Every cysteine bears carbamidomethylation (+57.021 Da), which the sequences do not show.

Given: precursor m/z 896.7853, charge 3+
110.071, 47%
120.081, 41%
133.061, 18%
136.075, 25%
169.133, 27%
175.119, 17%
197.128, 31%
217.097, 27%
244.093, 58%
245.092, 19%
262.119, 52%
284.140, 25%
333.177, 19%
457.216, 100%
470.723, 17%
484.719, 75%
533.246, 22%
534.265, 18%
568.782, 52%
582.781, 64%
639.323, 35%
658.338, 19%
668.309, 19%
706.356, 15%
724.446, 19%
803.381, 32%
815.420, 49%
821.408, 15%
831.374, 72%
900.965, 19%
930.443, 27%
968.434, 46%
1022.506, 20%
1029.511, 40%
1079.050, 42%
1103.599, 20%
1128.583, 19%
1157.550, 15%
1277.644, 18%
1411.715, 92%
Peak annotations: y1 +R 175.119, y7 815.420, y8 +D 930.443, y9 +V 1029.511, y10 +V 1128.583, y12 +PW 1411.715, y12^2 706.356, b4 457.216, b6 +PN 668.309, b7 +Y 831.374, b8 +H 968.434, b8^2 484.719, b9^2 +P 533.246, b10^2 +V 582.781, b11 +L 1277.644, b11^2 639.323, a7 803.381, internal PV-CO 169.133, internal PV 197.128, internal PW 284.140, imm. H 110.071, imm. F 120.081, imm. Y 136.075
Candidates: {"RQGDPNYHPVLPWVVDFTTPHGR": "almost certain, 99%"}
Elemental formula: C123H178N36O33; Monoisotopic mass: 2687.3357 Da; Precursor mass error: -0.6 ppm; Matched intensity: 68%; Bonds covered: 12 of 22; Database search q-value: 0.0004; Protein match: WD repeat-containing protein 81 (WDR81, Q562E7); Taxon: Homo sapiens; Measured neutral mass: 2687.334 Da; Stretches of unproven order: R1-D4, P5-N6, P12-W13, F17-G22

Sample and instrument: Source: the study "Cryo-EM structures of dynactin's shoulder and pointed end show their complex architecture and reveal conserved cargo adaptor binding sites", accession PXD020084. The sample was obtained from Homo sapiens. Structural study of the dynactin complex combining cryo-EM with crosslinking mass spectrometry to build models of the shoulder and pointed end. Purified dynactin was crosslinked with BS3, digested, and crosslinked peptides were enriched by strong cation exchange and size exclusion chromatography fractionation before LC-MS/MS; crosslinks support subunit assignment. Conditions of this sample: run type: fraction series; material: purified dynactin complex from brain; treatment: BS3 crosslinking; dose: 1.5 mM BS3; time: 2 hours crosslinking at 4 °C; extract: peptide size exclusion crosslink enrichment; fraction: SEC fraction 10. enzyme=trypsin. The mass spectrometer used for acquisition was Orbitrap Fusion Lumos.